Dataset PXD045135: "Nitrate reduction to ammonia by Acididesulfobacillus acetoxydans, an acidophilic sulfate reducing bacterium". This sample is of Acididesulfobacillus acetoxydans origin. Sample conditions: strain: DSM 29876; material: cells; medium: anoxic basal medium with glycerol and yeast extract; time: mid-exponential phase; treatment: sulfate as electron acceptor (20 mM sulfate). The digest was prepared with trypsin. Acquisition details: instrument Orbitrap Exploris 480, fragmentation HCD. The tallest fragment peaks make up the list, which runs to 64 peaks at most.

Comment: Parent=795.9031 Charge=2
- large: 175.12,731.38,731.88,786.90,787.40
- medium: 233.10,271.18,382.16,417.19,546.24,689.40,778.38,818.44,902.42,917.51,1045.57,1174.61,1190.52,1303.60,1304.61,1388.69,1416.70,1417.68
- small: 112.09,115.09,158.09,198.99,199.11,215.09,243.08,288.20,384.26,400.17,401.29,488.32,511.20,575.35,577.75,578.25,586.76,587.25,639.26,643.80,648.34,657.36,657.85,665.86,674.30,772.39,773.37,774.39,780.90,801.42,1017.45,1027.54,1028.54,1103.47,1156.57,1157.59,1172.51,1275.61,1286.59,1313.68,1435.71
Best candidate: EMREQVENSSLIR
Certainty: very high
Other contenders: -
Modified residues: none
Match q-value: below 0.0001
Species: Acididesulfobacillus acetoxydans
Observed mass: 1589.792 Da
What each peak is:
y_1 175.12
y_2 288.20
y_3 401.29
y_4 488.32
y_5 575.35
y_6 689.40
y_7 818.44
y_8 917.51
y_9 1045.57
y_10 1174.61
y_11^2+ 665.86
y_12^2+ 731.38
b_3 417.19
b_4 546.24
b_5 674.30
b_6 773.37
b_7 902.42
b_9 1103.47
b_10 1190.52
b_11 1303.60
y_1-NH3 158.09
y_2-NH3 271.18
y_3-NH3 384.26
y_9-NH3 1028.54
y_10-NH3 1157.59
y_11-NH3 1313.68
b_2-H2O 243.08
b_3-NH3 400.17
b_10-H2O 1172.51
b_10-H2O^2+ 586.76
b_10-NH3^2+ 587.25
b_11-NH3 1286.59
a_2 233.10
a_11 1275.61
prec-H2O^2+ 786.90
prec-NH3^2+ 787.40
imm. R-NH3 112.09
y_12^2+ iso1 731.88
b_11 iso1 1304.61